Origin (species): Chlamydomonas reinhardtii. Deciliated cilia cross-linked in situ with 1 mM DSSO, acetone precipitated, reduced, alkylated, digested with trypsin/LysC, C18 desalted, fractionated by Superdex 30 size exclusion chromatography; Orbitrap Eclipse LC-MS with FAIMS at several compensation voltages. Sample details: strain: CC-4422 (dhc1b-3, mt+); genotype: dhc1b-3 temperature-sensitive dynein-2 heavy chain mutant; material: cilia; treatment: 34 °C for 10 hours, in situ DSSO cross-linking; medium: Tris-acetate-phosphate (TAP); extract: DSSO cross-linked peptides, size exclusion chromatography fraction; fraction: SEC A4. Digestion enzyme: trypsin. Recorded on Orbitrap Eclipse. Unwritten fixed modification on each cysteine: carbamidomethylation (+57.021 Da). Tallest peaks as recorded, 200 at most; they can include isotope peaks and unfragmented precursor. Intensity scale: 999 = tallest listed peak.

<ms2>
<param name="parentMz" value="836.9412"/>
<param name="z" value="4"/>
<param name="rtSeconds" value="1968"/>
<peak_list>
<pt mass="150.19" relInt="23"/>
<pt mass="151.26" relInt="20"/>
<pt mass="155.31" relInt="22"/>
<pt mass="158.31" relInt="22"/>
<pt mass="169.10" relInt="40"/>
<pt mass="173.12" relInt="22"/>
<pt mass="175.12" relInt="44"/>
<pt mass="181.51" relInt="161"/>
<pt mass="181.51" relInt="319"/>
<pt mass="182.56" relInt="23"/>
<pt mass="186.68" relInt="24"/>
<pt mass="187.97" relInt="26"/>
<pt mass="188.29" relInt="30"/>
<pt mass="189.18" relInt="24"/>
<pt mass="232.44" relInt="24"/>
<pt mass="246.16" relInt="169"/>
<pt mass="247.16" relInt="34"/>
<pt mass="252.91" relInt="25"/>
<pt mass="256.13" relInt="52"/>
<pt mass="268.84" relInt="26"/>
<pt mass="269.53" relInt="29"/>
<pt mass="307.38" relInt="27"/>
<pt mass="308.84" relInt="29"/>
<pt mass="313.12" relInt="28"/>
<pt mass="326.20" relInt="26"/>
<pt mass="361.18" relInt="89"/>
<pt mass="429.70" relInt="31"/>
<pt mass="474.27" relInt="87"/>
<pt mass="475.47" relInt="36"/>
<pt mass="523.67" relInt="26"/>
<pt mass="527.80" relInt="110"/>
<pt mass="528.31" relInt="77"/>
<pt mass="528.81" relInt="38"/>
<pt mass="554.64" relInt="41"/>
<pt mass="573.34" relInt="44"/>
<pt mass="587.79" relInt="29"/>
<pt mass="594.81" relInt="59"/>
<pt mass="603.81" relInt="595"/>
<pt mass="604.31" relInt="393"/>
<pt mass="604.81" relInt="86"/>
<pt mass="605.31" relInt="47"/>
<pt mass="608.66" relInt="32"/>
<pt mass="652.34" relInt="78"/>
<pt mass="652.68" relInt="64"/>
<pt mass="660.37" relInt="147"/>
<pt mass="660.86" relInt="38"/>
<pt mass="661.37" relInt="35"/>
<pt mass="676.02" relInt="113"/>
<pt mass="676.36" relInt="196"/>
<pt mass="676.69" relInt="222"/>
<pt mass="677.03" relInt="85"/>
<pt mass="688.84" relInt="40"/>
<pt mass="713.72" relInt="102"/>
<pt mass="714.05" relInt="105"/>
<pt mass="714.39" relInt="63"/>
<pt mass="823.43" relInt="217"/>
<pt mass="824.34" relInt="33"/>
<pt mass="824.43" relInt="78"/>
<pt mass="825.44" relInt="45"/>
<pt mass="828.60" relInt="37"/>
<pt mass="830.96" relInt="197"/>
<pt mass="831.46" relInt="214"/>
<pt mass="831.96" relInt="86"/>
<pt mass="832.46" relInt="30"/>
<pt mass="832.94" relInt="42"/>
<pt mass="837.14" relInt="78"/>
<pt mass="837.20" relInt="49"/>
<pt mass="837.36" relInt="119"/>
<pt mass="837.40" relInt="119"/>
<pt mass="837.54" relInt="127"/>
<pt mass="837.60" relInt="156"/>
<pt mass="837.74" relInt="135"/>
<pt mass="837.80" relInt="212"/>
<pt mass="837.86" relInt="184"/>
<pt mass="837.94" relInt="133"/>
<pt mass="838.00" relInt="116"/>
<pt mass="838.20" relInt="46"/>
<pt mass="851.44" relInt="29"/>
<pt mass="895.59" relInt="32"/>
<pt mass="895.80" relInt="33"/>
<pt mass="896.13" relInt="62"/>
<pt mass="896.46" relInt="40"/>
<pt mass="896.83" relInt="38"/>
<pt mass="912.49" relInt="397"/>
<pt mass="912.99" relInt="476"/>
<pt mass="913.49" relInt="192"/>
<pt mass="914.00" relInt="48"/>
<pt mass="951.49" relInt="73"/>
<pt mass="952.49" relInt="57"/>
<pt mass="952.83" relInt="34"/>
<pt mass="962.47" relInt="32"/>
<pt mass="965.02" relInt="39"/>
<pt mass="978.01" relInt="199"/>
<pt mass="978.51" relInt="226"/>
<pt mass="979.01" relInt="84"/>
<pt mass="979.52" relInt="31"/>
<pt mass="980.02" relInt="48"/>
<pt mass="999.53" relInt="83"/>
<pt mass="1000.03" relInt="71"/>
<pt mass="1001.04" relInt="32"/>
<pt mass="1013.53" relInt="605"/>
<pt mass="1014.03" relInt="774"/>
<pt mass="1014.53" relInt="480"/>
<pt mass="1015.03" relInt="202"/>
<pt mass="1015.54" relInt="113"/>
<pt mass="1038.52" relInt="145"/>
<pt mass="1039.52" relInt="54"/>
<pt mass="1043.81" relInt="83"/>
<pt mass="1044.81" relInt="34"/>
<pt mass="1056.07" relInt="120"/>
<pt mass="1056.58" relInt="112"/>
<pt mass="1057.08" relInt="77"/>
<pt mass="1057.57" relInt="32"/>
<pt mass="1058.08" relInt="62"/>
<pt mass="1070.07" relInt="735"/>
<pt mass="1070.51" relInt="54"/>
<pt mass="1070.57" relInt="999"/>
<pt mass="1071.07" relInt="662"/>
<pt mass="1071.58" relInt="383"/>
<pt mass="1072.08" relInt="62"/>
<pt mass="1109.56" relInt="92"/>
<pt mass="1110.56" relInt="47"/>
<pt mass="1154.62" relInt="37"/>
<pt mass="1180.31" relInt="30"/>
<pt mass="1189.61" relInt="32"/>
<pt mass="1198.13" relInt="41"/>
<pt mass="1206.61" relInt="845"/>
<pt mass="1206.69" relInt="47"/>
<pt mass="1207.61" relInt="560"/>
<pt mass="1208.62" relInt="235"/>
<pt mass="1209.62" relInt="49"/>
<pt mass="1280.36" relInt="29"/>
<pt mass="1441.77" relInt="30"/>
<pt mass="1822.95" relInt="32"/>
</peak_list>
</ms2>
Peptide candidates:
1. VGRQPIVEAQRPLSEYMALPASQYSVLDAR: 99%
Monoisotopic mass: 3343.7347 Da
Matched intensity: 74%
Backbone bonds with an ion: 16 of 29
Protein match: Uncharacterized protein (CHLRE_06g264550v5, A8HWY6)
Fragment ions:
b19^2+i	1070.57
y11	1206.61
b18^2+i	1014.03
b19^2	1070.07
b19^2+2i	1071.07
b18^2	1013.53
y11^2	603.81
y11+i	1207.61
b18^2+2i	1014.53
b16^2+i	912.99
b16^2	912.49
y11^2+i	604.31
b19^2+3i	1071.58
y11+2i	1208.62
b17^2+i	978.51
b18^3+2i	676.69
y7	823.43
b15^2+i	831.46
b18^2+3i	1015.03
b17^2	978.01
b15^2	830.96
b18^3+i	676.36
b16^2+2i	913.49
y2	246.16
y6	660.37
y9	1038.52
b18^3	676.02
b19^3+i	714.05
b19^3	713.72
y10	1109.56
y3	361.18
y4	474.27
y11^2+2i	604.81
b15^2+2i	831.96
b18^3+3i	677.03
b17^2+2i	979.01
b17^3	652.34
y7+i	824.43
y8	951.49
b17^3+i	652.68
b19^3+2i	714.39
b24^3+i	896.13
y11-18^2	594.81
y8+i	952.49
y9+i	1039.52
int PAS	256.13
y11+3i	1209.62
b16^2+3i	914.00
y11^2+3i	605.31
y10+i	1110.56
y7+2i	825.44
y5	573.34
y1	175.12
b24^3+2i	896.46
int PA	169.10
y6+i	661.37
y2+i	247.16
b24^3	895.80
b16^3	608.66
b17^2+3i	979.52
b15^2+3i	832.46
b6^2	326.20